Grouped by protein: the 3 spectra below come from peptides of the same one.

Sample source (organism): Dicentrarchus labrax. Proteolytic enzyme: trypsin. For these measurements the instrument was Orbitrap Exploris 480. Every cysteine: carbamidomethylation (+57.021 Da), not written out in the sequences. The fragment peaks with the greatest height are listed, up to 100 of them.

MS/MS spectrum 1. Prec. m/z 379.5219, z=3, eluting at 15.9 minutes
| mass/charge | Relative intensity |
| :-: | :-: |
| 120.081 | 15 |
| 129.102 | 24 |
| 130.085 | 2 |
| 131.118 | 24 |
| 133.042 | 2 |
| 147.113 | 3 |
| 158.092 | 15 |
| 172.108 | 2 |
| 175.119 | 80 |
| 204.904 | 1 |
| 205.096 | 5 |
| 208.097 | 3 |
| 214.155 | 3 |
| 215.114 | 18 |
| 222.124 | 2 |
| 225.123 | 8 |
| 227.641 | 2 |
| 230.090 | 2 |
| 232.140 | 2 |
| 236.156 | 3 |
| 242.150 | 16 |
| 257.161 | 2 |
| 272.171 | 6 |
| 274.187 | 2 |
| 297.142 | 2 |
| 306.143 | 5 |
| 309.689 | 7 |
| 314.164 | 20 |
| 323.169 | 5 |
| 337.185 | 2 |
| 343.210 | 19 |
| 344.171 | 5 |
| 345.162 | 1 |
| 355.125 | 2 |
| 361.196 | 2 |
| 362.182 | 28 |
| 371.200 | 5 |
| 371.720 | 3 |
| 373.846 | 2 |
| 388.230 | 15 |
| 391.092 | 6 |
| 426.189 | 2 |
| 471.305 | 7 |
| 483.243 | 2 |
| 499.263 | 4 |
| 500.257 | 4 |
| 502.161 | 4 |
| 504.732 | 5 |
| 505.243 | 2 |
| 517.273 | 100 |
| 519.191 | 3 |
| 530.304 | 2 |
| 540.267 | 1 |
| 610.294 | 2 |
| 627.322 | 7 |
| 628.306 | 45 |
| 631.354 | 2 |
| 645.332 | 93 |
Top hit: KCDDFKAPR - confident
Ions assigned: 175.119 [y1], 272.171 [y2], 343.210 [y3], 172.108 [y3^2], 471.305 [y4], 236.156 [y4^2], 309.689 [y5^2], 504.732 [y8^2], 519.191 [b4], 158.092 [y1-NH3], 227.641 [y4-NH3^2], 502.161 [b4-NH3], 373.846 [parent-NH3^3], 391.092 [internal CDD], 120.081 [Imm-F], 133.042 [Imm-C(cam)]

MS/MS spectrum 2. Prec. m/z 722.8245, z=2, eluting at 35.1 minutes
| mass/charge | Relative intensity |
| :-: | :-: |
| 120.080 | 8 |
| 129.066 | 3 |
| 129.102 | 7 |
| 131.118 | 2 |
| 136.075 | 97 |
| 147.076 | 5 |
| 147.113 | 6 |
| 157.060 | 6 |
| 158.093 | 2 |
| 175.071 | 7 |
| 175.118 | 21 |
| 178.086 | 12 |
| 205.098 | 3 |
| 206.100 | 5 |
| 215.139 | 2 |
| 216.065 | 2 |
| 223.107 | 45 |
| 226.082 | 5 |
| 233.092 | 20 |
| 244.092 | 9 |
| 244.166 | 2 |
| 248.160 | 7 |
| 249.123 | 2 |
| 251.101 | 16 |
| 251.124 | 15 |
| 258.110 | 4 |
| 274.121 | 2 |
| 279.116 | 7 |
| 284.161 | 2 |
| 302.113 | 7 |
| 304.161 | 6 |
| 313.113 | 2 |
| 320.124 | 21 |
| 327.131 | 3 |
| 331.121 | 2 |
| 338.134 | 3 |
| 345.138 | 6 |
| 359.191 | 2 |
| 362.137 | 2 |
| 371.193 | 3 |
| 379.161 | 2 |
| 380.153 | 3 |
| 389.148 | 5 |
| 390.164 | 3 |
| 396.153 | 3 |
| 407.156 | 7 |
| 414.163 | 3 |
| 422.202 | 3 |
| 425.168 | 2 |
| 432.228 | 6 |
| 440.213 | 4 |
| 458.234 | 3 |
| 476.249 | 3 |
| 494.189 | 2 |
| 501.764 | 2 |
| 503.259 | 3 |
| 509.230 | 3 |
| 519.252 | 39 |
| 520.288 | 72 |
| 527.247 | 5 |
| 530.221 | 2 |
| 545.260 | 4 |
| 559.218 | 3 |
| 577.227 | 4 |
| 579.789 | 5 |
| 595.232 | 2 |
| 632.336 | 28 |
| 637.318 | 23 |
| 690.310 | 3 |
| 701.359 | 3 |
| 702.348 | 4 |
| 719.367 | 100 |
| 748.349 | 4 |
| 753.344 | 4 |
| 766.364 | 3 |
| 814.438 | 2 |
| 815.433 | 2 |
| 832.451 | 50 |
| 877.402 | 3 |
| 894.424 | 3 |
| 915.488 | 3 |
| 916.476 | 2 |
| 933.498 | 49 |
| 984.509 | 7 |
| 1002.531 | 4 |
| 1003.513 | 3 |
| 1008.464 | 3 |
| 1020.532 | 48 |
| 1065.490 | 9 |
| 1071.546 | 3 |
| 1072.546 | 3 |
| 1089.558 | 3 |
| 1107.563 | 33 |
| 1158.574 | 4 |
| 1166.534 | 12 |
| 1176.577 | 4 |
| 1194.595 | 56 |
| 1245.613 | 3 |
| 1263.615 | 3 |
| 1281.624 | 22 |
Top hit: MFTGNQEPYETK - confident
Ions assigned: 147.113 [y1], 248.160 [y2], 637.318 [y5], 766.364 [y6], 894.424 [y7], 1008.464 [y8], 1065.490 [y9], 1166.534 [y10], 279.116 [b2], 129.102 [y1-H2O], 359.191 [y3-H2O], 748.349 [y6-H2O], 877.402 [y7-NH3], 251.124 [a2], 120.080 [Imm-F], 136.075 [Imm-Y]
Probable co-eluting peptide: YSSSSTLSLSQER/2 at m/z 722.85, with 175.118 [y1], 251.101 [b2], 304.161 [y2], 338.134 [b3], 425.168 [b4], 519.252 [y4], 632.336 [y5], 719.367 [y6], 832.451 [y7], 933.498 [y8], 1020.532 [y9], 1107.563 [y10], 1194.595 [y11], 1281.624 [y12]

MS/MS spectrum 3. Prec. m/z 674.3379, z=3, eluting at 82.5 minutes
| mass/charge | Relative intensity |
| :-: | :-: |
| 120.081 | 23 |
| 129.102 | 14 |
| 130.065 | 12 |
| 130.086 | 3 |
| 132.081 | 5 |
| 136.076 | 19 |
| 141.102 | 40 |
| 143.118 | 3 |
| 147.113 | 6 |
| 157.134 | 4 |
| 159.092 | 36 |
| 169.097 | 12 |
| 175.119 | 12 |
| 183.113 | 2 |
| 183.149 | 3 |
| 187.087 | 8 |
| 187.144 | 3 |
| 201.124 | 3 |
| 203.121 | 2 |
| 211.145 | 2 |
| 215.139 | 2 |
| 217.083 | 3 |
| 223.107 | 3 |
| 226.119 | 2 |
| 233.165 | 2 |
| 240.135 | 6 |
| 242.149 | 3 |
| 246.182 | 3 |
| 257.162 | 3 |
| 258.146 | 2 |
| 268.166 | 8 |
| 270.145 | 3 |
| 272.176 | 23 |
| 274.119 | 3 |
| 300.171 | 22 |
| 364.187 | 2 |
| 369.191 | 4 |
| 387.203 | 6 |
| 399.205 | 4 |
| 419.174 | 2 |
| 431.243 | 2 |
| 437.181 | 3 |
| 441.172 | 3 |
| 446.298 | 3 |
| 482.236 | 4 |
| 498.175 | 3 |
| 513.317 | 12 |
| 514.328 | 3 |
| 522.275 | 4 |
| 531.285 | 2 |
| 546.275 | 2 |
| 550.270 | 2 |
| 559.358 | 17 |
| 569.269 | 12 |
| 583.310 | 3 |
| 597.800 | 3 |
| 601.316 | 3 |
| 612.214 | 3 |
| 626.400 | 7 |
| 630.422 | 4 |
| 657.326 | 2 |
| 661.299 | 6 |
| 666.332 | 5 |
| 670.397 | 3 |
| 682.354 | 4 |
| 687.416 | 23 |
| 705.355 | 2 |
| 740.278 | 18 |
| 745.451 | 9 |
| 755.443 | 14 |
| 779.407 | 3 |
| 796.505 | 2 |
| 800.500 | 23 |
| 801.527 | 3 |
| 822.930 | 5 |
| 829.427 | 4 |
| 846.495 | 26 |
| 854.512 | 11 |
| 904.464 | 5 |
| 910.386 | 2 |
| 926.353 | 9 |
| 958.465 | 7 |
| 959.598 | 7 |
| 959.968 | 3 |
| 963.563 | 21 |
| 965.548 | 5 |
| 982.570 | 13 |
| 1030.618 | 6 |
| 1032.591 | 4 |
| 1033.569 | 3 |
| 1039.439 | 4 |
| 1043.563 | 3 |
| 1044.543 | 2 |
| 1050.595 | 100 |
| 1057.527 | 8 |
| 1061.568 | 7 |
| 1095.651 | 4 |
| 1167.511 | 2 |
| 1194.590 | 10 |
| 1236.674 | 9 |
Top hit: HNDMNQWLQVELPQIR - confident
Ions assigned: 175.119 [y1], 513.317 [y4], 257.162 [y4^2], 626.400 [y5], 755.443 [y6], 854.512 [y7], 982.570 [y8], 1095.651 [y9], 498.175 [b4], 612.214 [b5], 740.278 [b6], 926.353 [b7], 1039.439 [b8], 1167.511 [b9], 965.548 [y8-NH3], 159.092 [Imm-W]
Probable co-eluting peptide: EKVKETFQAITDALSLVK/3 at m/z 674.05, with 147.113 [y1], 246.182 [y2], 258.146 [b2], 446.298 [y4], 630.422 [y6], 745.451 [y7], 846.495 [y8], 1030.618 [y10], 1061.568 [b9]

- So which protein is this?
  ferroxidase (f5, A0A8C4P120).